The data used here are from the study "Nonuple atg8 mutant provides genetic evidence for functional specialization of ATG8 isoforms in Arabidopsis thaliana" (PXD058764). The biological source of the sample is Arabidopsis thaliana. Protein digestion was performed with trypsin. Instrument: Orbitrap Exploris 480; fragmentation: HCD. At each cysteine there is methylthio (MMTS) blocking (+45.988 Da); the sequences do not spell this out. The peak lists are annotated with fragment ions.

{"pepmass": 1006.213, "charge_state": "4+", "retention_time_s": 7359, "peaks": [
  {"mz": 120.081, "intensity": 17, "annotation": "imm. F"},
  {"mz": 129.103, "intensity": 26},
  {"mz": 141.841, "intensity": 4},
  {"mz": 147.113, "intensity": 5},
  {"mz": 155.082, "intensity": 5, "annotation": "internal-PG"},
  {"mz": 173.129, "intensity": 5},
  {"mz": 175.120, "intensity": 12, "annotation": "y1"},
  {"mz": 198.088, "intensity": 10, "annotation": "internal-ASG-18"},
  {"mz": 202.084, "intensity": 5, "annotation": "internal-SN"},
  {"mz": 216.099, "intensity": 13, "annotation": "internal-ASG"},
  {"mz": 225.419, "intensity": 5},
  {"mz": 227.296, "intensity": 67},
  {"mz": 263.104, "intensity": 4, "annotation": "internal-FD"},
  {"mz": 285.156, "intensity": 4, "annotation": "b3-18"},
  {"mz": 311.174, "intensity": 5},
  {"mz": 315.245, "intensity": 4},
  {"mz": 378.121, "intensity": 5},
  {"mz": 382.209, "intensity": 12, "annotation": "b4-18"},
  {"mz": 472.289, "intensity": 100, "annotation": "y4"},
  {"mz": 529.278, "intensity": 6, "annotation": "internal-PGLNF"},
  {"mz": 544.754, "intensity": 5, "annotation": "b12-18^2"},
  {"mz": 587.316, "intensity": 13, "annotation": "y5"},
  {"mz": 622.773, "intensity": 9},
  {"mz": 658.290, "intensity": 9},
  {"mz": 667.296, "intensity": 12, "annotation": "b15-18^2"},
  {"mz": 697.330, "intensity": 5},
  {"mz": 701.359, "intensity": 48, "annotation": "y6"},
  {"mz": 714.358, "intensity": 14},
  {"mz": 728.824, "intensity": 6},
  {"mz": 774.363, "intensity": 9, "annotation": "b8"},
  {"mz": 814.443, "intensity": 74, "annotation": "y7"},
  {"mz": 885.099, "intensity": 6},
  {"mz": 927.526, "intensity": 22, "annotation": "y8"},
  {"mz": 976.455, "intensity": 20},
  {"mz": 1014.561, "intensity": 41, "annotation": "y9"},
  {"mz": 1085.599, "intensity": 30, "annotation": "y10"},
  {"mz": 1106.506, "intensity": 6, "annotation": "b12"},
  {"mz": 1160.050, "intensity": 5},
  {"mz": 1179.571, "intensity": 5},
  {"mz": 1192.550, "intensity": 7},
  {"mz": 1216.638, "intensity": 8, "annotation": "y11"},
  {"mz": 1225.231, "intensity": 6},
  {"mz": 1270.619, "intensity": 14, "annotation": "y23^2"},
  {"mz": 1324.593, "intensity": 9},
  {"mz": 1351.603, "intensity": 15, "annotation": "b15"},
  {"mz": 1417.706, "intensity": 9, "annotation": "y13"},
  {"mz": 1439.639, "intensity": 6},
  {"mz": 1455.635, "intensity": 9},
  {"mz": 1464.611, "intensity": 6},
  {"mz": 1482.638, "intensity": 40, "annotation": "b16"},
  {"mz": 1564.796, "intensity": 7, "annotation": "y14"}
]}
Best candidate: SSKPESASGSSTSSAMPGLNFNAFDFSNMASILNDPSIR
P(correct): 90%
Modified residues: none; Calculated mass: 4020.8470 Da; Explained intensity: 68%; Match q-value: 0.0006; Precursor neutral mass: 4020.823 Da; Residues whose order the peaks leave open: S1-S8, G9-T12, S13-A15, P17-D25, S27-N28, P36-I38